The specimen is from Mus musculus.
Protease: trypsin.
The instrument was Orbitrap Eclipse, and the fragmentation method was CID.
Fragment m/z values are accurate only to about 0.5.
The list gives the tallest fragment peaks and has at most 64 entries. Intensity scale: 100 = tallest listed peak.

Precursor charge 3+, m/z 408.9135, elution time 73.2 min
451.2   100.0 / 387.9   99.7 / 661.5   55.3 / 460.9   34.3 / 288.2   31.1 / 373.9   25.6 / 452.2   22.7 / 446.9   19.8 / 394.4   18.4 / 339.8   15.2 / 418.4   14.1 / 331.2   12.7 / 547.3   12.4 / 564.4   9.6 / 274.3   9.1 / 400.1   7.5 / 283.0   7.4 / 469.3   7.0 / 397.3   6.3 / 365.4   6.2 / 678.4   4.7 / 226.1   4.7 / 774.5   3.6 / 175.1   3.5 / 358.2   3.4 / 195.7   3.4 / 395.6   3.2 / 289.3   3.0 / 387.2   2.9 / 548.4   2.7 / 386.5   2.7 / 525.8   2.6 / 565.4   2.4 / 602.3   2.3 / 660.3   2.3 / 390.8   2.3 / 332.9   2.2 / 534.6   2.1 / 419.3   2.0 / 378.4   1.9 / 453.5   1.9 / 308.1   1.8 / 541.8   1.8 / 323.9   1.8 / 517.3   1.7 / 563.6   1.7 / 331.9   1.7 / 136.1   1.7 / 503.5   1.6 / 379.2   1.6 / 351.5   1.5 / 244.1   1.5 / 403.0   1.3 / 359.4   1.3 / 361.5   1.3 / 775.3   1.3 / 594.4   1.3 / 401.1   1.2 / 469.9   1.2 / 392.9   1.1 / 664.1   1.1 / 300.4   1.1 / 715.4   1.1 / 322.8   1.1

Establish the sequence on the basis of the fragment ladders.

The uncharged mass of the precursor at m/z 408.9135 (3+) is 1223.719 Da.

y-ion ladder, read starting at the C-terminus, from H2O plus a proton (19.018):
y1 175.1: +156.1 = R
y2 288.2: +113.1 = L/I
y3 451.2: +163.0 = Y
y4 564.4: +113.2 = L/I
y5 678.4: +114.0 = N
Gap between the last y ion and the whole peptide (MH+): 546.3 = possibly E + L/I, or N + Q, after taking off the terminal +304.21

b ions: N-terminus first, starting mass one proton (1.007):
b1 418.4: +417.4 = L/I with the terminal +304.21
b2 547.3: +128.9 = E
b3 661.5: +114.2 = N
b4 774.5: +113.0 = L/I
Remaining mass between the last b ion and MH+ - H2O: 432.2 = perhaps K(+304.21)

The peptide in the match is [+304.2071]-IENIYLR, at 1223.720 Da by calculation. The masses do not tell L from I, so that choice is not read from the ladders.

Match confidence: very strong
Peak identities:
mz,ion
175.1,y1
226.1,y3 2+
274.3,b2 2+ or y4-NH3 2+
288.2,y2
331.2,b3 2+ or y5-NH3 2+
339.8,y5 2+
387.9,b4 2+
418.4,b1
419.3,b1 isotope
451.2,y3
452.2,y3 isotope
469.3,b5 2+
525.8,b6 2+
547.3,b2
548.4,b2 isotope
564.4,y4
565.4,y4 isotope
661.5,b3
678.4,y5
774.5,b4
775.3,b4 isotope